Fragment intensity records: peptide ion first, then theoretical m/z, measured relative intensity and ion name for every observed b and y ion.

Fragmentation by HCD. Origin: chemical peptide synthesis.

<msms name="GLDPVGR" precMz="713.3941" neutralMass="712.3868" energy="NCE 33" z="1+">
<mass>175.119 383.193 428.262 482.261</mass>
<RelativeIntensity>6 2 100 2</RelativeIntensity>
<ion>"y1" "b4" "y4" "b5"</ion>
</msms>

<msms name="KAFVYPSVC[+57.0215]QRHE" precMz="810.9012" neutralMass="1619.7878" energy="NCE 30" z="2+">
<mass>200.139 285.119 347.208 441.220 446.276 506.735 569.279 588.267 609.340 668.845 706.392 711.335 729.310 737.375 746.854 828.378 915.410 1012.463 1175.526 1274.595 1421.663 1492.700</mass>
<RelativeIntensity>4 4 9 1 19 12 2 10 25 2 2 9 6 6 5 3 7 100 43 10 3 2</RelativeIntensity>
<ion>"b2" "y2" "b3" "y3" "b4" "y8(2+)" "y4" "y9(2+)" "b5" "b11(2+)" "b6" "y11(2+)" "y5" "b12(2+)" "y12(2+)" "y6" "y7" "y8" "y9" "y10" "y11" "y12"</ion>
</msms>

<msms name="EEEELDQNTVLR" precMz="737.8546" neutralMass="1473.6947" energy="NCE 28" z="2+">
<mass>175.119 259.092 288.203 365.714 387.271 388.135 479.769 488.319 517.178 544.291 602.362 608.812 630.262 730.421 745.289 845.448 958.532 1087.574 1216.617</mass>
<RelativeIntensity>27 75 37 1 21 17 5 21 15 2 33 3 5 40 2 100 50 24 18</RelativeIntensity>
<ion>"y1" "b2" "y2" "y6(2+)" "y3" "b3" "y8(2+)" "y4" "b4" "y9(2+)" "y5" "y10(2+)" "b5" "y6" "b6" "y7" "y8" "y9" "y10"</ion>
</msms>

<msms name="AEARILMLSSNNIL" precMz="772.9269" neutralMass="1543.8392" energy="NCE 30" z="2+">
<mass>132.102 201.087 245.186 272.124 393.221 428.225 449.763 493.279 541.309 593.816 650.838 654.393 707.380 785.434 898.518 985.550 1072.582 1186.625 1300.668</mass>
<RelativeIntensity>2 3 11 2 2 10 12 6 10 9 71 51 47 54 100 37 15 21 48</RelativeIntensity>
<ion>"y1" "b2" "y2" "b3" "b7(2+)" "b4" "b8(2+)" "b9(2+)" "b5" "b11(2+)" "b12(2+)" "b6" "b13(2+)" "b7" "b8" "b9" "b10" "b11" "b12"</ion>
</msms>

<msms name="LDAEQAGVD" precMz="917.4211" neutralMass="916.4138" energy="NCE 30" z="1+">
<mass>229.118 300.155 429.198 489.230 557.257 628.294 685.315 784.384</mass>
<RelativeIntensity>71 100 74 23 52 49 37 40</RelativeIntensity>
<ion>"b2" "b3" "b4" "y5" "b5" "b6" "b7" "b8"</ion>
</msms>

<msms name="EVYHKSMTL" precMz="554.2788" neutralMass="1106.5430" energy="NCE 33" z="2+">
<mass>132.102 229.118 233.150 358.692 440.223 488.731 529.241 579.317 657.336 716.376 744.367 875.408 879.439</mass>
<RelativeIntensity>55 63 100 39 76 25 22 90 22 77 20 15 81</RelativeIntensity>
<ion>"y1" "b2" "y2" "y6(2+)" "y7(2+)" "b8(2+)" "b4" "y5" "b5" "y6" "b6" "b7" "y7"</ion>
</msms>